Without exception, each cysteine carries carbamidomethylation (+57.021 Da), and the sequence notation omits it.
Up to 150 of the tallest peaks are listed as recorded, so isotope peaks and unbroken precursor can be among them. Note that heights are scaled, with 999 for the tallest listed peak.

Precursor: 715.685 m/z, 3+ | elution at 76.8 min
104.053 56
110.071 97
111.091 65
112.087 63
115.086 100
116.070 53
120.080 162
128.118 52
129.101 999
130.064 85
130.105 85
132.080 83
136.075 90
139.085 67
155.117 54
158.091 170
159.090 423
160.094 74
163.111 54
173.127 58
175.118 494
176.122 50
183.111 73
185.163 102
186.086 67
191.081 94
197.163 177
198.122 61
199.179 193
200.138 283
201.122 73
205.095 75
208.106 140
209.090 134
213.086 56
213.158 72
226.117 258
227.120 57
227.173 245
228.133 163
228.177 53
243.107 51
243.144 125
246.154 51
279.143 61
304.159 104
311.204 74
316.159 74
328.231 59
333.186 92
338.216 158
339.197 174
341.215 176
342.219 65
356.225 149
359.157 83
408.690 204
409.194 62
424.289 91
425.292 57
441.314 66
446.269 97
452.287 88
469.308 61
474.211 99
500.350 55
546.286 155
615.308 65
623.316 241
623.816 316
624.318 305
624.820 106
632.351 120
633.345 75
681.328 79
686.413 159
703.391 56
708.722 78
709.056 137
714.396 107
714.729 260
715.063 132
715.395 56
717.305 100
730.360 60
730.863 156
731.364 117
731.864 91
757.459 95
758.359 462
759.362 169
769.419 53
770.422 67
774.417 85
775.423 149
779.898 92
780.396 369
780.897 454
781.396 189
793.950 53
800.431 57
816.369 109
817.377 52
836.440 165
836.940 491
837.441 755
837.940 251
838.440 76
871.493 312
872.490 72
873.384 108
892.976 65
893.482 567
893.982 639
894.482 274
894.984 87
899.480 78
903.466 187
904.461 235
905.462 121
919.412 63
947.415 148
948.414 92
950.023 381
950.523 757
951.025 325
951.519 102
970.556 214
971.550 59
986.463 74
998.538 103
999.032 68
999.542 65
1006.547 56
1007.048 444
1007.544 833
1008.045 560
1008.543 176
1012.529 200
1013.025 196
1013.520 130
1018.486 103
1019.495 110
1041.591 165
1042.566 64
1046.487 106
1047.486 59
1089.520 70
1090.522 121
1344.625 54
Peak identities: 175.118 y(1)+; 758.359 y(6)+; 408.690 b(6)++; 158.091 y(1)-NH3+; 759.362 y(6)+ 13C; 546.286 y(4)+; 947.415 b(7)+; 1019.495 a(8)+ 13C; 816.369 b(6)+; 873.384 y(7)+; 1046.487 b(8)+; 304.159 y(2)+; 1018.486 a(8)+; 717.305 b(5)+; 474.211 b(7)++; 110.071 Imm-H; 948.414 b(7)+ 13C; 136.075 Imm-Y; 359.157 b(5)++; 986.463 y(8)+; 112.087 Imm-R-NH3; 919.412 a(7)+; 409.194 b(6)++ 13C; 1047.486 b(8)+ 13C; 104.053 Imm-M; 817.377 b(6)+ 13C; 176.122 y(1)+ 13C
Top candidate: MRHYEVMVILDPDLEER, good, 90%
Molecular formula: C93H149N25O29S2; Theoretical neutral mass: 2144.0394 Da; Share of listed intensity explained: 15%; Cleavages seen: 10 of 16; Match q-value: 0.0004; Protein match: Small ribosomal subunit protein bS6 (rpsF, Q9X8U2)
Likely also present: FGGQAVNAGEILVR/2 at m/z 715.89, with 205.095 b(2)+; 500.350 y(4)+; 686.413 y(6)+; 871.493 y(8)+; 970.556 y(9)+; 1041.591 y(10)+

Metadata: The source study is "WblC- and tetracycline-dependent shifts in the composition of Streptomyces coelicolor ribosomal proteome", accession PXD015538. Sampled organism(s): Streptomyces coelicolor A3(2). Sample conditions: strain: A3(2); material: 70S ribosome fraction; genotype: wblC deletion mutant; treatment: tetracycline; dose: 0.25 µg/ml; time: 2 h. Proteins were proteolysed with trypsin. Data were collected with HCD fragmentation on Q Exactive.